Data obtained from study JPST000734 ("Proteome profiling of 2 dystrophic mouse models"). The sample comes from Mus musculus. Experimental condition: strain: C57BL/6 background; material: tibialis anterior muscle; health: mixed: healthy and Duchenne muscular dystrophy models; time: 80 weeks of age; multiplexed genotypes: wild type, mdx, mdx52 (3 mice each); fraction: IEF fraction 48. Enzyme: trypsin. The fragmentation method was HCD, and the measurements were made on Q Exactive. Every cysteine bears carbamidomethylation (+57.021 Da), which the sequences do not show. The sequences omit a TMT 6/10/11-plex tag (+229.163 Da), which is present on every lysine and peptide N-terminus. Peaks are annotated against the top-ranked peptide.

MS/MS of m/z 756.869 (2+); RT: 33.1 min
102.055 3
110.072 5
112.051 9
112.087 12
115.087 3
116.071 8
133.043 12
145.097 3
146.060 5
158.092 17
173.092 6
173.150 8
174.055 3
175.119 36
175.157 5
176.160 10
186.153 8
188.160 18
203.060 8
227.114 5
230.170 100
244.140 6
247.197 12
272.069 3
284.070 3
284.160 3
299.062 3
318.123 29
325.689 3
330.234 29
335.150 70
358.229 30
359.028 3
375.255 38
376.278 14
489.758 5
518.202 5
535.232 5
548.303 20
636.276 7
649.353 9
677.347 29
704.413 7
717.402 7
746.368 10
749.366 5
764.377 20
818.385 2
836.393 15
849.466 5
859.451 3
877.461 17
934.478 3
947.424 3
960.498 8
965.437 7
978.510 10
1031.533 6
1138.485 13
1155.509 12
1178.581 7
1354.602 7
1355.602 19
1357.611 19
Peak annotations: {"cleaved tag": 230.170, "y2+": 335.150, "y1+": 175.119, "b1+": 358.229, "b3+": 677.347, "a1+": 330.234, "y2-NH3+": 318.123, "b4+": 764.377, "b2+": 548.303, "y1-NH3+": 158.092, "b5+": 877.461, "y7+": 836.393, "y9-NH3+": 1138.485, "imm. R-NH3": 112.087, "y9+": 1155.509, "imm. C(cam)": 133.043, "b6+": 978.510, "b4-H2O+": 746.368, "a3+": 649.353, "b6-H2O+": 960.498, "y5+": 636.276, "b8+": 1178.581, "y8+": 965.437, "internal-TA": 173.092, "b7-H2O+": 1031.533, "y4-NH3+": 518.202, "y6+": 749.366, "a5+": 849.466, "y4+": 535.232, "imm. E": 102.055, "y8-H2O+": 947.424, "b5-H2O+": 859.451, "internal-TA-CO": 145.097, "y7-H2O+": 818.385}
Assignment: QW[Trp->Kynurenin]ESLTAECR
Est. probability: 90%
Formula: C60[13C]4H102N17[15N]O22S; Calculated monoisotopic mass: 1511.7241 Da; Explained intensity: 69%; Bond coverage: 8 of 9; Protein: Proteasome adapter and scaffold protein ECM29 (Ecpas, Q6PDI5); Position in protein: 1798-1807